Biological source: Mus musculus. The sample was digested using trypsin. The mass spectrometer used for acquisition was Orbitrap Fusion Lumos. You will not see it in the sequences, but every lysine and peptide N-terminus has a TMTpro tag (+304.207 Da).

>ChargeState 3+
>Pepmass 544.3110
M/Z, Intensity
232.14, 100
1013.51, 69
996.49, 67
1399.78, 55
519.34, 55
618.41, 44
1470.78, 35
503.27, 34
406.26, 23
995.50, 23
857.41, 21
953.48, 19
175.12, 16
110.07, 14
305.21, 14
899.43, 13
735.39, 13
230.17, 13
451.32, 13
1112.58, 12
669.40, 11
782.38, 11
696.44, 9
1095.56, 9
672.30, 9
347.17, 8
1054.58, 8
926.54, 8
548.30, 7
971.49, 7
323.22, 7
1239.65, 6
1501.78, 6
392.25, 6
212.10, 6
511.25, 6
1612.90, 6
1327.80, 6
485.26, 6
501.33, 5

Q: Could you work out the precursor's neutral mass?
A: 1629.911 Da, i.e. (m/z − 1.00728) × 3.

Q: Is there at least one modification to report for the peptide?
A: The answer is no.

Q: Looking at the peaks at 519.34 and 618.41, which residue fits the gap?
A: Taking the difference yields 99.07, in agreement with valine (V), residue mass 99.07.

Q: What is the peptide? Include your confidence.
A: TIVPGGLADRDGR - 99%

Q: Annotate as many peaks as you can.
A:
- y1, 175.12
- internal PGG, 212.10
- y2, 232.14
- tag ion, 305.21
- y3, 347.17
- b1, 406.26
- y4-H2O, 485.26
- b2-H2O, 501.33
- y4, 503.27
- internal PGGLAD, 511.25
- b2, 519.34
- b3, 618.41
- y6-NH3, 672.30
- y9-NH3, 899.43
- y10-H2O, 995.50
- y10-NH3, 996.49
- y10, 1013.51
- y11-NH3, 1095.56
- y11, 1112.58
- b11, 1399.78